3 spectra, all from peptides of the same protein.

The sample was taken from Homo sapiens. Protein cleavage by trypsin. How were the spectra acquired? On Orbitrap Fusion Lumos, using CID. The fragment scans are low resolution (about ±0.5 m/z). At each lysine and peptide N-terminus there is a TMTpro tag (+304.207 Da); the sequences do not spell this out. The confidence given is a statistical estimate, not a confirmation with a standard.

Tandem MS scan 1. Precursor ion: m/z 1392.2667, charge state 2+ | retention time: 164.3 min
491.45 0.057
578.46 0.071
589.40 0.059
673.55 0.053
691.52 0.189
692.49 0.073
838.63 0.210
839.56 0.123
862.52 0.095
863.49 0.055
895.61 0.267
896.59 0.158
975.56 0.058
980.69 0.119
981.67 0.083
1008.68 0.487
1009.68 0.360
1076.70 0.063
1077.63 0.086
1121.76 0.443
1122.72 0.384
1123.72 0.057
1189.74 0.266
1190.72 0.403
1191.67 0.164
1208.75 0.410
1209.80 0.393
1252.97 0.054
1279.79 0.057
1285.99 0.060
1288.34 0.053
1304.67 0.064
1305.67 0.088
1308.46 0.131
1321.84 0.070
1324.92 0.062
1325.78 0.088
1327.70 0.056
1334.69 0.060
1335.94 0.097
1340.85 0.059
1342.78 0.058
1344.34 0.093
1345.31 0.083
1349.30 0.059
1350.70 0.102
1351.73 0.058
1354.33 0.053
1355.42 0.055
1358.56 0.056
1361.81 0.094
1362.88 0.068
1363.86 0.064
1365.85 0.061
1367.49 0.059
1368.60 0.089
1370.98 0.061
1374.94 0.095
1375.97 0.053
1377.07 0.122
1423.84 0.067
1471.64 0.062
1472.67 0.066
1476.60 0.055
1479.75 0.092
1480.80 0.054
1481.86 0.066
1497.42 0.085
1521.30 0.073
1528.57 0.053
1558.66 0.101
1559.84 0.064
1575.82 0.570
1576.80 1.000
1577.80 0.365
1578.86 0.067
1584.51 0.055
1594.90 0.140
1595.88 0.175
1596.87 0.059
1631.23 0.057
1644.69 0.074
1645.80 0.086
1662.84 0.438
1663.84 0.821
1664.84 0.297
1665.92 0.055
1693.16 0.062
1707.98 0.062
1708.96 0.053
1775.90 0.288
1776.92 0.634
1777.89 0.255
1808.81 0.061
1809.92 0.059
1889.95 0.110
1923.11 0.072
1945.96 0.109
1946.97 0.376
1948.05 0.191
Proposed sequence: VSSLFGILSPSSDLTLSSVLWDR 0.90
Peak labels:
* 491.45 = b2
* 578.46 = b3
* 589.40 = y4
* 673.55 = b4-H2O
* 691.52 = b4
* 692.49 = b4 isotope
* 838.63 = b5
* 839.56 = b5 isotope
* 862.52 = y7
* 863.49 = y7 isotope
* 895.61 = b6
* 896.59 = b6 isotope
* 975.56 = y8
* 980.69 = a7
* 1008.68 = b7
* 1009.68 = b7 isotope
* 1076.70 = y9
* 1121.76 = b8
* 1122.72 = b8 isotope
* 1189.74 = y10
* 1190.72 = y22++ or b9-H2O
* 1208.75 = b9
* 1209.80 = b9 isotope
* 1304.67 = y11
* 1374.94 = b11-H2O
* 1375.97 = b11-H2O isotope
* 1575.82 = y14
* 1594.90 = b13
* 1645.80 = y15-NH3
* 1662.84 = y15
* 1707.98 = b14
* 1708.96 = b14 isotope
* 1775.90 = y16
* 1945.96 = y18

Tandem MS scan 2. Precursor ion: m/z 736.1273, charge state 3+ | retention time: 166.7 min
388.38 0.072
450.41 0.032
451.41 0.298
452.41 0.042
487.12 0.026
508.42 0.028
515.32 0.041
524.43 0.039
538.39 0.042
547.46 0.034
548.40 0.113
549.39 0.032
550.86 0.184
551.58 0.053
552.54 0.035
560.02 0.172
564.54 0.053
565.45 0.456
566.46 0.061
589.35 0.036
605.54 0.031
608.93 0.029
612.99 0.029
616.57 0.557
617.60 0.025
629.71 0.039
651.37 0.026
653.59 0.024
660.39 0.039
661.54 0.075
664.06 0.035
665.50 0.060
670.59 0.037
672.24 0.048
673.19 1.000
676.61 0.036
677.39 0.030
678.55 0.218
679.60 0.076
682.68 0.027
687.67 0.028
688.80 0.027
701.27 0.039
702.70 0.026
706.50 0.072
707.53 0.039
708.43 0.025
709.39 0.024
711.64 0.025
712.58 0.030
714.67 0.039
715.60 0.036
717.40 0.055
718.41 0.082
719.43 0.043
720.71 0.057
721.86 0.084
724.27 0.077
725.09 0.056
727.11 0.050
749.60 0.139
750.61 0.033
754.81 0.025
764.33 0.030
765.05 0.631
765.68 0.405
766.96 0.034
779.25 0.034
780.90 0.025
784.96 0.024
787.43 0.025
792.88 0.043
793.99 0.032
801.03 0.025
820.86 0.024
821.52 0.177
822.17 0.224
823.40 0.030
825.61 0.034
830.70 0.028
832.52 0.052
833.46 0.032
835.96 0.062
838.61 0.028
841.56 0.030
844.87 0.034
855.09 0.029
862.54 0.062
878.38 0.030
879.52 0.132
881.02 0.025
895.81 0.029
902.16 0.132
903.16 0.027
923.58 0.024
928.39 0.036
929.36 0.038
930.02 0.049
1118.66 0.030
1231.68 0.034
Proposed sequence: LSDLVNTAILIALNK 0.99
Peak labels:
* 451.41 = y1
* 452.41 = y1 isotope
* 548.40 = y2-NH3
* 549.39 = y2-NH3 isotope
* 550.86 = b8-H2O++
* 560.02 = b8++
* 565.45 = y2
* 566.46 = y2 isotope
* 616.57 = b9++
* 673.19 = b10++
* 678.55 = y3
* 679.60 = y3 isotope
* 749.60 = y4
* 750.61 = y4 isotope
* 765.05 = b12++
* 821.52 = b13++
* 832.52 = b5
* 833.46 = b5 isotope
* 1118.66 = b8

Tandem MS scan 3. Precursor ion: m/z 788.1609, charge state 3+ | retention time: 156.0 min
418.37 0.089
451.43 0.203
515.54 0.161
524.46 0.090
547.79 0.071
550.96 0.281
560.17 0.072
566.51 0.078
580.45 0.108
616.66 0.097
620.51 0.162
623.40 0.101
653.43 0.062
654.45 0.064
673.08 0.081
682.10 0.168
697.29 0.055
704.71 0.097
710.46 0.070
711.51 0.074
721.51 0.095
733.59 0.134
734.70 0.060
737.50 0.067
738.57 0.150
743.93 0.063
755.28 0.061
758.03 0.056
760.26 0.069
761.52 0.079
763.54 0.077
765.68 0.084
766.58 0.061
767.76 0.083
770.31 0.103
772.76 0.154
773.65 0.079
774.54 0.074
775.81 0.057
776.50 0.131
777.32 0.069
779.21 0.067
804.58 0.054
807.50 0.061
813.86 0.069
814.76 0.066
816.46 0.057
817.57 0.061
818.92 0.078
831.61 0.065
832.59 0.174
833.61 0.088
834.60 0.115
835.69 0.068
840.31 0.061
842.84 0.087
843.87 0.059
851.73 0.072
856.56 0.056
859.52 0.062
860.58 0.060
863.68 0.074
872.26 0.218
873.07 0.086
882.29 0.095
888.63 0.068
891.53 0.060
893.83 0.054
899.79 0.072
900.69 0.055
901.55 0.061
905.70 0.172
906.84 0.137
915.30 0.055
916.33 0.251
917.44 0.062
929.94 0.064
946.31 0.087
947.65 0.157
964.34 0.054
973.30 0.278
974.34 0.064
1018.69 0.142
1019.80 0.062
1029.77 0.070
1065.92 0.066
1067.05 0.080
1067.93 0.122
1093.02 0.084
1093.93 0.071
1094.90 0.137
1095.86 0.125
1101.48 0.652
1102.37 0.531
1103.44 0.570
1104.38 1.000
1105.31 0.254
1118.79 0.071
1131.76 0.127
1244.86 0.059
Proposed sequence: LSDLVNTAILIALNKR 0.99
Peak labels:
* 418.37 = b1
* 550.96 = b8-H2O++
* 616.66 = b9++
* 620.51 = b3
* 623.40 = y8++
* 673.08 = b10++
* 721.51 = y3
* 733.59 = b4
* 734.70 = b4 isotope
* 832.59 = b5
* 833.61 = b5 isotope
* 834.60 = y4
* 835.69 = y4 isotope
* 872.26 = y13++
* 905.70 = y5
* 973.30 = y15++
* 1018.69 = y6
* 1019.80 = y6 isotope
* 1094.90 = b15++
* 1118.79 = b8
* 1131.76 = y7
* 1244.86 = y8

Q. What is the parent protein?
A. Nuclear pore complex protein Nup133 (NUP133, Q8WUM0).

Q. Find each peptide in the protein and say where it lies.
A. VSSLFGILSPSSDLTLSSVLWDR (259-281), LSDLVNTAILIALNK (660-674), LSDLVNTAILIALNKR (660-675).

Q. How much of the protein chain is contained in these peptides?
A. Out of 1156 residues, 39; that is 3%.